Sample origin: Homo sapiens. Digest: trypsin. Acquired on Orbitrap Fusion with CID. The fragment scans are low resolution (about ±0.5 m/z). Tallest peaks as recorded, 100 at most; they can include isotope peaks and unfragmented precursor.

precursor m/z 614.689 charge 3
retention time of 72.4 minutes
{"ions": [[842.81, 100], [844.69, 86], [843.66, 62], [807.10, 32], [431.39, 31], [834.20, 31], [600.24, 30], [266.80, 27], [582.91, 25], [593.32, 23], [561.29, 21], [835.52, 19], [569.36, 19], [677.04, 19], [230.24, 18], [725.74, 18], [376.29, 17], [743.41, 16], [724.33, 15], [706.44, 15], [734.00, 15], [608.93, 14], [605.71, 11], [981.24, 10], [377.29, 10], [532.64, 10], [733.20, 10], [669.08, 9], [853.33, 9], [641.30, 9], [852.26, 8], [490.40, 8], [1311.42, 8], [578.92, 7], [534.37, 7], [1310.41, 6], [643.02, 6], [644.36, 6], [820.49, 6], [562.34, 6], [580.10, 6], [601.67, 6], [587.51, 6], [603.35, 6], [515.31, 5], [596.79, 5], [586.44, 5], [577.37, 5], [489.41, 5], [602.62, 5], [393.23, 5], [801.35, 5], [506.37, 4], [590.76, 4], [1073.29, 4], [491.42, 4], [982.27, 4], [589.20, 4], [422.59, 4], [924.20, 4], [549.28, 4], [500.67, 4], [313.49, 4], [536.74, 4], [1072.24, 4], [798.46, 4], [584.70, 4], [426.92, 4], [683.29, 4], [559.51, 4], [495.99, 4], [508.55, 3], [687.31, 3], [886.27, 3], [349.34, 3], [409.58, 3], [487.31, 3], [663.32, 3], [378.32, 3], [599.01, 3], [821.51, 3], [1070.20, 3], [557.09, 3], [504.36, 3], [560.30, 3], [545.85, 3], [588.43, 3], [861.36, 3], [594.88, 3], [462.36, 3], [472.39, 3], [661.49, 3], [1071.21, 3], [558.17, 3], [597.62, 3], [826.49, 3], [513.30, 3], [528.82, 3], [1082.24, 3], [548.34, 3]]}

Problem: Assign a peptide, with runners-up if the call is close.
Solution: (+229.16)-FIAYQETVEK(+229.16)R, 0.99

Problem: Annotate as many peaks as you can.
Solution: 266.80 [y2++], 431.39 [y5++], 462.36 [a2], 490.40 [b2], 532.64 [b7-H2O++ or y2], 561.29 [b3], 562.34 [b3 isotope], 608.93 [prec-H2O+++], 641.30 [y8++], 661.49 [y3], 677.04 [y9++], 706.44 [b4-H2O], 724.33 [b4], 733.20 [y10++], 743.41 [y4-NH3], 834.20 [b10++], 852.26 [b5], 861.36 [y5], 981.24 [b6], 982.27 [b6 isotope]

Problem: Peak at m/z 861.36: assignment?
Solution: For m/z 861.36, the assignment is y5: the last 5 residues (TVEKR), charge 1+.

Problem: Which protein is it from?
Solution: HEAT repeat-containing protein 3 (HEATR3, Q7Z4Q2), residues 667 to 677.

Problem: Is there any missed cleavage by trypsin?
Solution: 1: after K10.